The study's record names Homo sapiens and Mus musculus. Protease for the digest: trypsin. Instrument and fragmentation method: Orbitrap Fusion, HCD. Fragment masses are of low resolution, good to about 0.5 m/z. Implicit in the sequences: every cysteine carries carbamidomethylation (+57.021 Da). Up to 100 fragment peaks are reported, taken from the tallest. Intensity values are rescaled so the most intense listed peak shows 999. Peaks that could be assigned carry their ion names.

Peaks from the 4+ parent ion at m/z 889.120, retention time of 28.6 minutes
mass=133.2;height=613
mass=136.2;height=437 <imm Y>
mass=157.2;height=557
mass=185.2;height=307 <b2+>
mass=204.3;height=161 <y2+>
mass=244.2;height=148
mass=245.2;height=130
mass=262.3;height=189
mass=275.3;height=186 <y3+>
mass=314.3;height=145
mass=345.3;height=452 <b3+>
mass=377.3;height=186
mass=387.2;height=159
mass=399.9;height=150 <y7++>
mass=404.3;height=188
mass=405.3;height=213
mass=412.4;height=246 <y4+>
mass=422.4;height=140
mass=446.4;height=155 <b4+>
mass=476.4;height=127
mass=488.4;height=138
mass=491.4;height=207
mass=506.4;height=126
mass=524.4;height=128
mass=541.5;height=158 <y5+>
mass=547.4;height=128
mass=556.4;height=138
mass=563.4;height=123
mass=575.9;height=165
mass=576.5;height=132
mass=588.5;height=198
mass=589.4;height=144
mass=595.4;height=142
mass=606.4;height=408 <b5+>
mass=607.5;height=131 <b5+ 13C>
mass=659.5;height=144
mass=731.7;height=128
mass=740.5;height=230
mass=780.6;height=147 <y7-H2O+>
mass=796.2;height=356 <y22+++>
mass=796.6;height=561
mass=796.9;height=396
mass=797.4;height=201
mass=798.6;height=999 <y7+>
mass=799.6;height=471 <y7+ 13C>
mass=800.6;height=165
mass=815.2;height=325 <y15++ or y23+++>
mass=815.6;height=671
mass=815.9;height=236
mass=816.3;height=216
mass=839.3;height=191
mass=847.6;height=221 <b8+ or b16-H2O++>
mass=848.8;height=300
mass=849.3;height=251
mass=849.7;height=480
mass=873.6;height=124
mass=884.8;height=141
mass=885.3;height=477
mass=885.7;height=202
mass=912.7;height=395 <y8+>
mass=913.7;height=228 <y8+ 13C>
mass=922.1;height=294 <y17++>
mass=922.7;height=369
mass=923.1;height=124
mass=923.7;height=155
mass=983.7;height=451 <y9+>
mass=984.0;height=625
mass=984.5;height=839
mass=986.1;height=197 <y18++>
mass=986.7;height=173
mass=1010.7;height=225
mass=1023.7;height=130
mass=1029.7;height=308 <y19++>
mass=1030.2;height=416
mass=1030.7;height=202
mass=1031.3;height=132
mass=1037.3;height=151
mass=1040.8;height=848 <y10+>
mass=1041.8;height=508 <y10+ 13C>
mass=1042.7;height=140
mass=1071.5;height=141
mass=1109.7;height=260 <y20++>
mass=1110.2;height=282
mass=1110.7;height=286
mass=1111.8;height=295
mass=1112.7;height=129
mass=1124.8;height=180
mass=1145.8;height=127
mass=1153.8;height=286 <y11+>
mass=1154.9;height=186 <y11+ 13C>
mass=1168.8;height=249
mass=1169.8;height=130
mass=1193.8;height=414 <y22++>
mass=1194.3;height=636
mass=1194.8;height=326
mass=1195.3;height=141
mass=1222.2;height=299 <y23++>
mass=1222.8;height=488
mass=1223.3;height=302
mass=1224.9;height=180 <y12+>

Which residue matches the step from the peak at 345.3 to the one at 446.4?
The distance between the peaks is 101.1, which fits the residue mass of threonine (T), 101.0.

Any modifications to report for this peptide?
No.

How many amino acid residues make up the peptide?
Length: 33 residues.

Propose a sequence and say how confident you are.
AICTCPSGYTGPACSQDVDECALGANPCEHAGK
Match confidence: very strong, 99%
Close rivals: none

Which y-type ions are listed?
y2, y3, y4, y5, y7, y8, y9, y10, y11, y12, y17, y18, y19, y20, y22 and y23.

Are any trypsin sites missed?
Missed cleavages: none.